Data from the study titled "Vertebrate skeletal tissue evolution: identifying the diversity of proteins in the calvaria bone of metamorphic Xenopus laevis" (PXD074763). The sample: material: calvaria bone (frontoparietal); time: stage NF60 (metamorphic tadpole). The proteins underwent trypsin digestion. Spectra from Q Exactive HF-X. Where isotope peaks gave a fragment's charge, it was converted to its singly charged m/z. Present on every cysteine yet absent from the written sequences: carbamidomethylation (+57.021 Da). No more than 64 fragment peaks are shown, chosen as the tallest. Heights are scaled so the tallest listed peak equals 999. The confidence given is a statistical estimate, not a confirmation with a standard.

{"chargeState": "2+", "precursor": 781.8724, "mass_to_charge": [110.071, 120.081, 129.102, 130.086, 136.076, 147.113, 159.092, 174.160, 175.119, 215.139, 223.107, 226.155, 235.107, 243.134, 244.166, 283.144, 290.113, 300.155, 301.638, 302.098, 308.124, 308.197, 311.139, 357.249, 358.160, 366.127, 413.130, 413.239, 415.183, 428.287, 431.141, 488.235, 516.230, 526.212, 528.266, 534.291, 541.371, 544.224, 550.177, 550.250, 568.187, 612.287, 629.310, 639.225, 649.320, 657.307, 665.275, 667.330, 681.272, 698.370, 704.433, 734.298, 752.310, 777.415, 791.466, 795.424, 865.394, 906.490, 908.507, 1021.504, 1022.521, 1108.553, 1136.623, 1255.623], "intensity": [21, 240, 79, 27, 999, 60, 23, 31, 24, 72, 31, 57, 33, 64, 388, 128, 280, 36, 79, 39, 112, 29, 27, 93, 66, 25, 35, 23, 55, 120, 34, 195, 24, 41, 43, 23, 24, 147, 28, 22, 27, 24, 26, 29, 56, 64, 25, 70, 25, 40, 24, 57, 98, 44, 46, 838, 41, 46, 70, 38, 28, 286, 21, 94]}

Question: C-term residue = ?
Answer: Lysine, written K.

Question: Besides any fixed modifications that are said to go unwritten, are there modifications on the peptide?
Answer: Negative.

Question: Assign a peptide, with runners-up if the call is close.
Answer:
1) GSYFSDDSYIALPK	0.99

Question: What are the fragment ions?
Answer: 147.113: y1 | 244.166: y2 | 357.249: y3 | 428.287: y4 | 541.371: y5 | 704.433: y6 | 791.466: y7 | 906.490: y8 | 1108.553: y10 | 1255.623: y11 | 308.124: b3 | 129.102: y1-H2O | 130.086: y1-NH3 | 226.155: y2-H2O | 290.113: b3-H2O | 235.107: internal FS | 283.144: internal YF-CO | 311.139: internal YF | 366.127: internal DSY | 120.081: immonium F | 136.076: immonium Y

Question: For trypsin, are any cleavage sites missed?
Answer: Missed cleavages: none.

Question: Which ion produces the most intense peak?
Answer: The ion at m/z 136.076 is immonium Y, corresponding to the immonium ion of tyrosine.

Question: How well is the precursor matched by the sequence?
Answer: The calculated m/z is 781.8723, so the error is +0.1 ppm.

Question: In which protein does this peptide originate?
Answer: Basement membrane-specific heparan sulfate proteoglycan core protein (hspg2.L, A0A8J0TCP3), residues 4326 to 4339 (other genes whose proteins hold it: 1).